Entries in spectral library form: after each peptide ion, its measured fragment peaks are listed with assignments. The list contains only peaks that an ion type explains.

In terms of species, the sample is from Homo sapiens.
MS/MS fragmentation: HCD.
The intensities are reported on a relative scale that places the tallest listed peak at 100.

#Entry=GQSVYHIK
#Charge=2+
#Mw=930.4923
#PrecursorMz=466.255
110.072 = 40% (Imm-H)
129.103 = 27% (y1-18)
130.087 = 24% (y1-17)
136.076 = 9% (Imm-Y)
147.114 = 26% (y1)
169.062 = 89% (b2-17)
186.088 = 61% (b2)
223.156 = 12% (int(HI-28))
251.152 = 37% (int(HI))
255.111 = 18% (b3-18)
260.198 = 23% (y2)
273.136 = 7% (int(YH-28))
301.132 = 51% (int(YH))
397.258 = 48% (y3)
400.201 = 22% (int(VYH))
414.215 = 30% (int(YHI))
429.233 = 9% (y7-17(2+))
487.231 = 70% (int(SVYH))
513.282 = 12% (int(VYHI))
560.321 = 62% (y4)
659.390 = 32% (y5)
746.424 = 100% (y6)
Posterior probability: 0.99